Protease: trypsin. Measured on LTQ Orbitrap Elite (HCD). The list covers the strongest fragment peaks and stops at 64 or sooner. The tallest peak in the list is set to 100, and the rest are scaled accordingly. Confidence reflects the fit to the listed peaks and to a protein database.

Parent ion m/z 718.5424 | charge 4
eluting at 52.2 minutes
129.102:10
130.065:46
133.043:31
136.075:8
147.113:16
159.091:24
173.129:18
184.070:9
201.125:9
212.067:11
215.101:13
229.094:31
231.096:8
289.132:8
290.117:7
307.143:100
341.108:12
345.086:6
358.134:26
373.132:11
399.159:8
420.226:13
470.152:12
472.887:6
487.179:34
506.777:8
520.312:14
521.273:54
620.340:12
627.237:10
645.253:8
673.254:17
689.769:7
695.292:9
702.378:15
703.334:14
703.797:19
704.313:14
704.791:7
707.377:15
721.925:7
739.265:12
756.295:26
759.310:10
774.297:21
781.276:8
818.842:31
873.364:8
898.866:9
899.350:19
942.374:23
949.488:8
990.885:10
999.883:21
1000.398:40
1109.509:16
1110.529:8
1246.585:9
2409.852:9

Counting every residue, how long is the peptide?
It contains 23 residues.

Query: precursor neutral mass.
(m/z − 1.00728) × 4 = 2870.140 Da.

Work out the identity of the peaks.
[(307.143, "y2"), (521.273, "y4"), (487.179, "b4"), (133.043, "Imm-C(cam)"), (229.094, "b2"), (818.842, "y13²⁺"), (358.134, "b3"), (756.295, "b6-H2O"), (159.091, "Imm-W"), (942.374, "y15²⁺"), (999.883, "y16²⁺"), (774.297, "b6"), (703.797, "y11²⁺"), (173.129, "int TV-CO"), (673.254, "b5"), (1109.509, "y9"), (147.113, "y1"), (707.377, "y6"), (420.226, "y3"), (215.101, "int VD"), (341.108, "b3-NH3"), (470.152, "b4-NH3"), (620.340, "y5"), (373.132, "int NEE"), (212.067, "b2-NH3"), (759.310, "y12-H2O²⁺"), (129.102, "y1-H2O"), (990.885, "y16-H2O²⁺"), (695.292, "y11-NH3²⁺"), (898.866, "y14²⁺"), (201.125, "int TV"), (1246.585, "y10"), (289.132, "y2-H2O"), (949.488, "y8"), (231.096, "int TE"), (873.364, "b7"), (290.117, "y2-NH3")]

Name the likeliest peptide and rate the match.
{"NNEEWTVDSC(+57.02)TEC(+57.02)HC(+57.02)QNSVTIC(+57.02)K": 0.99}

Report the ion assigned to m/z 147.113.
m/z 147.113 is y1: the last residue (K), charge 1+.

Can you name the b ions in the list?
b2, b3, b4, b5, b6 and b7.

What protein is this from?
Thrombospondin-1 (THBS1, P07996), residues 327 to 349.